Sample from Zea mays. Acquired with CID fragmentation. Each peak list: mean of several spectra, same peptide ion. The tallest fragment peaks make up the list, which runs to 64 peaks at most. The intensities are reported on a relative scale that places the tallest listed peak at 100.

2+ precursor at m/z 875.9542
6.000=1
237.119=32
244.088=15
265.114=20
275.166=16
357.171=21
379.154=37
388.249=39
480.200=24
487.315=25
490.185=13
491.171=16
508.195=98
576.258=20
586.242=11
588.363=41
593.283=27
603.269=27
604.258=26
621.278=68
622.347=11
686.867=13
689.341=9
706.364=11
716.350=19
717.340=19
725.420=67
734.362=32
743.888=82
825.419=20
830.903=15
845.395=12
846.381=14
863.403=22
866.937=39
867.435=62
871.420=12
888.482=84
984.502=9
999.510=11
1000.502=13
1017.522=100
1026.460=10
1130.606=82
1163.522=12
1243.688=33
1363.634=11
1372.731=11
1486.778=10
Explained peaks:
- 275.166: y2 +QK
- 388.249: y3 +L
- 487.315: y4 +V
- 588.363: y5 +T
- 725.420: y6 +H
- 888.482: y7 +Y
- 1017.522: y8 +E
- 1130.606: y9 +L
- 1243.688: y10 +L
- 622.347: y10++
- 1372.731: y11 +E
- 686.867: y11++
- 1486.778: y12 +N
- 743.888: y12++
- 825.419: y13++ +Y
- 265.114: b2 +TY
- 379.154: b3 +N
- 508.195: b4 +E
- 621.278: b5 +L
- 734.362: b6 +L
- 863.403: b7 +E
- 1026.460: b8 +Y
- 1163.522: b9 +H
- 1363.634: b11 +TV
- 999.510: y8-H2O
- 1000.502: y8-NH3
- 490.185: b4-H2O
- 491.171: b4-NH3
- 603.269: b5-H2O
- 604.258: b5-NH3
- 716.350: b6-H2O
- 717.340: b6-NH3
- 845.395: b7-H2O
- 846.381: b7-NH3
- 237.119: a2
- 480.200: a4
- 593.283: a5
- 706.364: a6
- 866.937: precursor-H2O++
- 867.435: precursor-NH3++
- 244.088: int(NE)
- 357.171: int(NEL)
ID: TYNELLEYHTVLQK, confident, 99%
Mods: none
Molecular formula: C80H123N19O25
Calculated mass: 1749.8938 Da
Matched intensity: 95%
Bond coverage: 12 of 13